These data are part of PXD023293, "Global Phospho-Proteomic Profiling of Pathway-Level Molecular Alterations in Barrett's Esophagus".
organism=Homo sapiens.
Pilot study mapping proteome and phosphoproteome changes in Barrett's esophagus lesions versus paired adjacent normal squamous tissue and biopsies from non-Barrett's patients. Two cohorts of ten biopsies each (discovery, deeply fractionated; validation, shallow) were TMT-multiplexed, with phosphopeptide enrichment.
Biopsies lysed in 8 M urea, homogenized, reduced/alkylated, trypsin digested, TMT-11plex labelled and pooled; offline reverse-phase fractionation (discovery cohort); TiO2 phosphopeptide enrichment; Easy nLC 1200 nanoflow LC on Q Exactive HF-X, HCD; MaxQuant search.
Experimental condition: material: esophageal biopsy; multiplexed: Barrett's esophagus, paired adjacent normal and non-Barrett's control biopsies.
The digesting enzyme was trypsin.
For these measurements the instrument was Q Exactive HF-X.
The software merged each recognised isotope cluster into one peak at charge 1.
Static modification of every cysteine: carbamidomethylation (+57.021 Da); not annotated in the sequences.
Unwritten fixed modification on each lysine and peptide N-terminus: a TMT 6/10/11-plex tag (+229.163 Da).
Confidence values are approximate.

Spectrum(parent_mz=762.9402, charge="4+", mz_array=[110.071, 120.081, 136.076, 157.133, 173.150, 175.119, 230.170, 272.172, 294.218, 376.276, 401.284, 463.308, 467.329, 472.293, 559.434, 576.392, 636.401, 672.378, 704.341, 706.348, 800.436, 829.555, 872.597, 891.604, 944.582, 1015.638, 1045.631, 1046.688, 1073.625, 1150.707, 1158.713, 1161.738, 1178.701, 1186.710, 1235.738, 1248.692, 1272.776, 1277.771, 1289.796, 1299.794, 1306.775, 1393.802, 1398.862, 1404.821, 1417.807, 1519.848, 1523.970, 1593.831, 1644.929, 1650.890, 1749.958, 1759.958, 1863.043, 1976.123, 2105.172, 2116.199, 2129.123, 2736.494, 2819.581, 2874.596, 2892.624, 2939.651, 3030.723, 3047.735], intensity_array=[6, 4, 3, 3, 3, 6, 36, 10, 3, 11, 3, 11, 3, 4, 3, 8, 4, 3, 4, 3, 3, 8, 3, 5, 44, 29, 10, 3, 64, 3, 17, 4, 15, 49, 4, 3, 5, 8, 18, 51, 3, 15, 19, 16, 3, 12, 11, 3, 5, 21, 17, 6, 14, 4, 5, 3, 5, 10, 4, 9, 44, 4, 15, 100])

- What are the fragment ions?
  1073.625 b5, 1299.794 b7, 1186.710 b6, 944.582 b4, 230.170 whole tag, 1650.890 y10, 1398.862 b8, 1289.796 y7, 1749.958 y11, 1158.713 a6, 1404.821 y8, 1863.043 y12, 1519.848 y9, 376.276 y1, 463.308 y2, 1045.631 a5, 576.392 y3, 829.555 b3, 1759.958 b11, 2105.172 y14, 1644.929 b10, 1272.776 y7-NH3, 636.401 y7-H2O^2+, 1976.123 y13, 1161.738 y6, 559.434 a1, 294.218 b1^2+, 467.329 y4^2+

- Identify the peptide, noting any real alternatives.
  KLEDEILVMDDQNNKLSK (very strong, 99%)

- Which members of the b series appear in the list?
  b1, b3, b4, b5, b6, b7, b8, b10 and b11.

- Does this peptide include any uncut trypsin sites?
  Count: 2. Location: after K1 and K15.

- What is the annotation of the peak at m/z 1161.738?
  Ion: y6. m/z: 1161.738. Corresponds to the last 6 residues (NNKLSK), charge 1+.

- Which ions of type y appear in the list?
  y1, y2, y3, y4, y6, y7, y8, y9, y10, y11, y12, y13 and y14.